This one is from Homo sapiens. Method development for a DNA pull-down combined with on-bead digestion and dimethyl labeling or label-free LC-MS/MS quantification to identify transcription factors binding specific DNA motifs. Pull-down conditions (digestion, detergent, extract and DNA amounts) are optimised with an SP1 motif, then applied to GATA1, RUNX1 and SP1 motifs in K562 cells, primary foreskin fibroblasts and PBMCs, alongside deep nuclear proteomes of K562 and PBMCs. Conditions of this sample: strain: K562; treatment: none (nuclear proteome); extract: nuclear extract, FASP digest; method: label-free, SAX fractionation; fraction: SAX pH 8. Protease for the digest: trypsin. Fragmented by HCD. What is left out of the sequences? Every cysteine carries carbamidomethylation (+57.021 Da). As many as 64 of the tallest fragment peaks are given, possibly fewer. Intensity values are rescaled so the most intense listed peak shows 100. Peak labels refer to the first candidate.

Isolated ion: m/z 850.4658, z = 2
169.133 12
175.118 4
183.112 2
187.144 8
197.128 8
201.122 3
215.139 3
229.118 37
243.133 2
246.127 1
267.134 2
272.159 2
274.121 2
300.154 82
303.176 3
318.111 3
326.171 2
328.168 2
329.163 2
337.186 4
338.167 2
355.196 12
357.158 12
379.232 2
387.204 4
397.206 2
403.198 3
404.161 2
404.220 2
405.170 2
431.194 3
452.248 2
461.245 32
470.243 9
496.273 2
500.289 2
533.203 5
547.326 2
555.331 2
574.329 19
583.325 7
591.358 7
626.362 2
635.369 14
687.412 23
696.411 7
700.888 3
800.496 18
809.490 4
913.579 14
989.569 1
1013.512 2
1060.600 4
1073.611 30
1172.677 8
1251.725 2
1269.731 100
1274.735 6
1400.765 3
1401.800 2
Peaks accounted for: {"175.118": "y1", "303.176": "y2", "404.220": "y3", "461.245": "y4", "574.329": "y5", "687.412": "y6", "800.496": "y7", "913.579": "y8", "1073.611": "y9", "1172.677": "y10", "1269.731": "y11", "635.369": "y11++", "1400.765": "y12", "700.888": "y12++", "229.118": "b2", "300.154": "b3", "431.194": "b4", "1013.512": "b9", "1251.725": "y11-H2O", "626.362": "y11-H2O++", "201.122": "a2", "272.159": "a3", "403.198": "a4", "169.133": "int. PV-CO", "197.128": "int. PV", "246.127": "int. CL-CO", "274.121": "int. CL", "318.111": "int. DAM", "328.168": "int. MPV", "357.158": "int. PVC", "387.204": "int. CLL", "470.243": "int. PVCL", "500.289": "int. CLLL", "583.325": "int. PVCLL", "696.411": "int. PVCLLL"}
Putative peptide: LDAMPVCLLLLGTQR (near certain, 99%)
Formula: C74H130N20O21S2; Calculated mass: 1698.9161 Da; Precursor mass error: +0.6 ppm; Source protein: Vacuolar fusion protein MON1 homolog B (MON1B, Q7L1V2); Organism: Homo sapiens; Neutral mass: 1698.917 Da